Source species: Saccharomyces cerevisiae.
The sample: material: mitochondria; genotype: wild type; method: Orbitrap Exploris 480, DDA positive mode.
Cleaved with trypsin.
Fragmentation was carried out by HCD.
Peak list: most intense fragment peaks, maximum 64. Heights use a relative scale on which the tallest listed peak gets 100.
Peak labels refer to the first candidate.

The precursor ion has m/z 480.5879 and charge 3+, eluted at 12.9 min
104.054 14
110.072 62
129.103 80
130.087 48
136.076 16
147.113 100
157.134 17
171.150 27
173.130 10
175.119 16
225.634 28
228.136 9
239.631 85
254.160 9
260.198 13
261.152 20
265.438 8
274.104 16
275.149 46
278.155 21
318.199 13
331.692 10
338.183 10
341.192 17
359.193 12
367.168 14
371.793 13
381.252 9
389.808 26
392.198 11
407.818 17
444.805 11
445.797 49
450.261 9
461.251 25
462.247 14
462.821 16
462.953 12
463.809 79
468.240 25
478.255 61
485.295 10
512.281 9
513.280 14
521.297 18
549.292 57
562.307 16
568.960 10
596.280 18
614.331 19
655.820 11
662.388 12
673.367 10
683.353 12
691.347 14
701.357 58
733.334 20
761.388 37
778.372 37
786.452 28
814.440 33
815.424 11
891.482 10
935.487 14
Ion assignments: y1 147.11, y2 278.16, y3 392.20, y5 562.31, y6 691.35, y7 778.37, b2 254.16, b3 341.19, b4 478.26, b4^2+ 239.63, b5 549.29, b5^2+ 275.15, b6^2+ 331.69, b9^2+ 468.24, y1-H2O 129.10, y1-NH3 130.09, a4 450.26, a5 521.30, int. LN 228.14, int. SEG 274.10, imm. M 104.05, imm. H 110.07
Proposed sequence: RPSHAISEGLNMK [99%]
Modifications: none; Chemical formula: C60H102N20O19S; Calculated mass: 1438.7351 Da; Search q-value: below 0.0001; Protein: Protoheme IX farnesyltransferase, mitochondrial (COX10, P21592); Observed mass: 1438.742 Da; Stretches of unproven order: R1-P2